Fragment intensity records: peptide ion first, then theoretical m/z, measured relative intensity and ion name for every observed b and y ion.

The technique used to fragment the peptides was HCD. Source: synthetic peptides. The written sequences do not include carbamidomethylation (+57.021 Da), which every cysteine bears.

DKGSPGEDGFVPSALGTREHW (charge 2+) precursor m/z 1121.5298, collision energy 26
244.13 5 b2
301.15 6 b3
342.16 9 y2
388.18 21 b4
671.30 12 b7
785.37 11 y6
786.33 51 b8
927.94 82 y17^2
971.46 20 y18^2
990.42 10 b10
999.97 39 y19^2
1019.48 55 b20^2
1064.02 59 y20^2
1089.48 48 b11
1153.57 100 y10
1252.64 13 y11
1456.73 20 y13

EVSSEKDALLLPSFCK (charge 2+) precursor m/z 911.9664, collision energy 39
147.11 36 y1
229.12 18 b2
307.14 75 y2
454.21 28 y3
541.24 15 y4
638.30 100 y5
751.38 20 y6
775.35 11 b7
846.38 7 b8
864.46 8 y7
959.47 16 b9

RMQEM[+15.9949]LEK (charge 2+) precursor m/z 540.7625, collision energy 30
147.11 100 y1
276.16 39 y2
346.65 26 b5^2
389.24 19 y3
416.21 7 b3
467.71 4 b7^2
545.25 19 b4
692.29 74 b5
805.37 70 b6
934.41 81 b7

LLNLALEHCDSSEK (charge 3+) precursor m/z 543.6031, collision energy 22
147.11 1 y1
227.18 14 b2
341.22 4 b3
431.67 1 y7^2
450.22 1 y4
454.30 1 b4
496.19 1 y8^2
525.34 1 b5
552.73 4 y9^2
588.25 14 y10^2
590.29 1 b10^2
644.80 11 y11^2
701.82 100 y12^2
725.28 1 y6
758.36 19 y13^2
862.34 1 y7
991.38 1 y8
1104.46 1 y9
1175.50 1 y10

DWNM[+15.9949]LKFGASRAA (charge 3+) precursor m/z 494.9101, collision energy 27
159.09 1 immonium W
161.09 1 y2
266.65 1 y6^2
302.11 16 b2
317.19 1 y3
340.18 4 y7^2
402.69 1 b6^2
404.23 13 y4
404.23 13 y8^2
416.16 3 b3
460.77 6 y9^2
475.26 6 y5
504.73 1 b8^2
532.28 21 y6
534.29 15 y10^2
563.19 6 b4
591.31 100 y11^2
676.28 3 b5
679.35 19 y7
684.35 2 y12^2
804.37 1 b6
807.45 3 y8
920.53 2 y9

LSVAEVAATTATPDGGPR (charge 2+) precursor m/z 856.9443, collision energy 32
175.12 4 y1
201.12 11 b2
300.19 9 b3
386.21 61 y4
500.27 17 b5
598.29 43 y6
670.38 4 b7
699.34 30 y7
741.41 3 b8
770.38 33 y8
871.43 49 y9
972.47 69 y10
1043.51 79 y11
1114.55 100 y12
1213.62 36 y13
1342.66 18 y14
1413.70 10 y15

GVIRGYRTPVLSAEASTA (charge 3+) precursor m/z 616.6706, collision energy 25
191.10 39 y2
278.13 7 y3
483.30 11 b5
606.86 4 b11^2
685.90 19 b13^2
750.42 64 b14^2
785.94 79 b15^2
829.45 100 b16^2
879.98 34 b17^2

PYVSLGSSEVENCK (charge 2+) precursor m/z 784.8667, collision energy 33
147.11 5 y1
261.12 100 b2
307.14 13 y2
360.19 25 b3
421.19 18 y3
447.22 14 b4
550.23 20 y4
605.27 2 y11^2
649.30 13 y5
778.34 6 y6
865.37 8 y7
920.44 4 b9
952.40 10 y8
1009.43 44 y9
1122.51 13 y10
1209.54 33 y11
1308.61 19 y12
1471.67 6 y13

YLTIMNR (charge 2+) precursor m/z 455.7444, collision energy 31
175.12 5 y1
267.15 1 y4^2
277.15 11 b2
289.16 3 y2
378.20 3 b3
420.20 18 y3
533.29 17 y4
634.33 100 y5
747.42 14 y6

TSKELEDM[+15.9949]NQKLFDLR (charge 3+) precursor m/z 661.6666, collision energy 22
175.12 1 y1
189.09 3 b2
288.20 100 y2
317.18 4 b3
403.23 1 y3
446.22 6 b4
460.27 1 y7^2
517.29 1 y8^2
550.30 3 y4
559.31 5 b5
590.81 14 y9^2
596.76 2 b10^2
648.32 8 y10^2
663.38 5 y5
688.35 4 b6
712.85 9 y11^2
717.35 3 b12^2
769.39 12 y12^2
790.88 1 b13^2
791.48 2 y6
803.38 7 b7
833.91 21 y13^2
848.40 88 b14^2
897.96 5 y14^2
904.94 1 b15^2
1192.52 1 b10